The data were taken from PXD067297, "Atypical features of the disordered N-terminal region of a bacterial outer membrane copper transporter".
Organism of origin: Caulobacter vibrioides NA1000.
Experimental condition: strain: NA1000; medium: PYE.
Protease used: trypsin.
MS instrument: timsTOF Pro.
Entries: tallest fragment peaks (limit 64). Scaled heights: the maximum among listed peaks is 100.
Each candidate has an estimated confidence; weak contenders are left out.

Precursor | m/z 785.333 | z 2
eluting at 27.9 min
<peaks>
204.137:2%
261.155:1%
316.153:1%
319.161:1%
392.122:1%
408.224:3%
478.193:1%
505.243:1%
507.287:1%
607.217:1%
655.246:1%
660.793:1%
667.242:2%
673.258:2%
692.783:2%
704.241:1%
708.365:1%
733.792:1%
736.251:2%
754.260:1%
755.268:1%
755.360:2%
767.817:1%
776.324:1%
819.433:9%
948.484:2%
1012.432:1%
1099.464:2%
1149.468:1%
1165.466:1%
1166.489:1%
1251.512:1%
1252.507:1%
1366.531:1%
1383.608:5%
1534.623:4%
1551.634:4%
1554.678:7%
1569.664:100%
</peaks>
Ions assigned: y2 +GK at 204.14, y3 +N[Deamidated] at 319.16, y4 +W at 505.24, y9 at 1012.43, y10 +S at 1099.46, y12 +HF at 1383.61, b6 at 673.26, b11 at 1251.51, b12 +N[Deamidated] at 1366.53, b6-H2O at 655.25, prec-H2O++ at 776.32, prec at 1569.66, b11 isotope at 1252.51
Possible sequences:
1. GEHFSDFGSTWN[Deamidated]GK, probability 90%
Mods: deamidation on N12; Formula: C70H92N18O24; Bond coverage: 7 of 13; Protein match: TonB-dependent outer membrane receptor (CCNA_01149, A0A0H3C8R7); Organism: Caulobacter vibrioides; Measured neutral mass: 1568.651 Da